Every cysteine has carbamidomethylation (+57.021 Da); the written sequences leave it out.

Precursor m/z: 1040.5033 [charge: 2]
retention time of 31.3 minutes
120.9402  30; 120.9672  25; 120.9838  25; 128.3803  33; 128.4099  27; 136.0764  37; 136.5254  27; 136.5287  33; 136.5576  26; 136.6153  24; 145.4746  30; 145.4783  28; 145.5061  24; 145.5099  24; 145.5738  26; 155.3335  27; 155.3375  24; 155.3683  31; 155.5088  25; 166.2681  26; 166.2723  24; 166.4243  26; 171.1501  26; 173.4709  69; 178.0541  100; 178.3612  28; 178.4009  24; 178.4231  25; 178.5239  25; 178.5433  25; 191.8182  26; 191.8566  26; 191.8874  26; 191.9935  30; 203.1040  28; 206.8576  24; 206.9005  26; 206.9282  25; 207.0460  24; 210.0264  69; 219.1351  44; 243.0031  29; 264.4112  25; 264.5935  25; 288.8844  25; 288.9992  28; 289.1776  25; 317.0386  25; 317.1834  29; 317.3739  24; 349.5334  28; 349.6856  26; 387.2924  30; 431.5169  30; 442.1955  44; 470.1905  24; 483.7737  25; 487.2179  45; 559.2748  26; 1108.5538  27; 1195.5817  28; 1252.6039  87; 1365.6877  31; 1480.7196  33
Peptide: SGENVLDLGSGGGIDCFIAAK (fairly high, 90%)
Mods: only the fixed ones; Molecular formula: C88H142N24O32S; Theoretical neutral mass: 2078.9943 Da; Precursor error: -1.1 ppm; Neutral mass: 2078.992 Da
Identified fragments: 470.1905: b(5)-NH3; 487.2179: b(5); 1108.5538: y(11); 1195.5817: y(12); 1252.6039: y(13); 1365.6877: y(14); 1480.7196: y(15)

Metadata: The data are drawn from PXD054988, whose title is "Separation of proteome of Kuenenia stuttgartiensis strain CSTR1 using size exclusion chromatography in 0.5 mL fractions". Species: Candidatus Kuenenia stuttgartensis. French press lysis, SEC (Superdex 200, 100 mM ammonium bicarbonate), GAPDH internal standard, DTT/IAA, trypsin digestion, C18 desalting, nano-LC-MS/MS on Orbitrap Fusion, 60 min gradient. Sample conditions: run type: fraction series; strain: CSTR1; material: cell extract; extract: size exclusion fraction F3 (0.5 mL); fraction: F3. The sample was digested using trypsin. Which instrument and fragmentation? Orbitrap Fusion and HCD.